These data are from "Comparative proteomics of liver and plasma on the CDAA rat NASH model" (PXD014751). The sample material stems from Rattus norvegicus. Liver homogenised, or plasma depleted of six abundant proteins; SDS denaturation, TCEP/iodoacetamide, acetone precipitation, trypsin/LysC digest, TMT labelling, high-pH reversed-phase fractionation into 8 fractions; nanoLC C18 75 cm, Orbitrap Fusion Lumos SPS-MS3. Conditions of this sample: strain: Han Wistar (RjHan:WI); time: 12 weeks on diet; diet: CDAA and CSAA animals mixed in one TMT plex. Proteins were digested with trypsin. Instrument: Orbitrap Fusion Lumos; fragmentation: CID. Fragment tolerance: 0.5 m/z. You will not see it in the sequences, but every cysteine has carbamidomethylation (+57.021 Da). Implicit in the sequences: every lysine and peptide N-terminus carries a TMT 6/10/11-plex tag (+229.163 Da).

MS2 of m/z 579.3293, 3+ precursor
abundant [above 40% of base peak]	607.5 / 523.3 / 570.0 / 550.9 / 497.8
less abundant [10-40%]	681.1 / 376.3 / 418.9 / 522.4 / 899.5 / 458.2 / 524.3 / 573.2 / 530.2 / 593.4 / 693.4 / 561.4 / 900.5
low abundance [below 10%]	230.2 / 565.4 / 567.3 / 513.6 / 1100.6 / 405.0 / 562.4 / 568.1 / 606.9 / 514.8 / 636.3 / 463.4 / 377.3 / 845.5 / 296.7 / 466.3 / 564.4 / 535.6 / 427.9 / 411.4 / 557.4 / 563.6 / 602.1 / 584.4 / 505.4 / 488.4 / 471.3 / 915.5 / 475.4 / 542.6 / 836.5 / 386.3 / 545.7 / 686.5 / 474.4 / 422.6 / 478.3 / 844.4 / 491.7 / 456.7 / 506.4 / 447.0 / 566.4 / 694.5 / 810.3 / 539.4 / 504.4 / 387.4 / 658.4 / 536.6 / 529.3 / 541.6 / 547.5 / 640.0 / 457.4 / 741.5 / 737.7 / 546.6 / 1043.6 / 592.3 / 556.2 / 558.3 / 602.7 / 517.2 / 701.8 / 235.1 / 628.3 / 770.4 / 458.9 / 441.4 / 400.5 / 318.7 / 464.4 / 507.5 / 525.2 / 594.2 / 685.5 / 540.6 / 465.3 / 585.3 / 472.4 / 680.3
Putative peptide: VAEEWAQGIFK 0.99
Formula: C76[13C]8H128N16[15N]2O21 | Calculated mass: 1734.9711 Da | Mass error: -2.9 ppm | Bonds covered: 8 of 10 | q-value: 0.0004 | Protein's organism: Rattus norvegicus | Precursor neutral mass: 1734.966 Da | Residues the ladder does not order: V1-E3
Fragment annotation: 376.3 (y1), 377.3 (y1 13C), 458.2 (b6 2+), 522.4 (b7 2+), 523.3 (y2), 524.3 (y2 13C), 529.3 (b3), 550.9 (b8 2+), 607.5 (b9 2+), 636.3 (y3), 658.4 (b4), 681.1 (b10 2+), 693.4 (y4), 694.5 (y4 13C), 844.4 (b5), 915.5 (b6), 1043.6 (b7), 1100.6 (b8)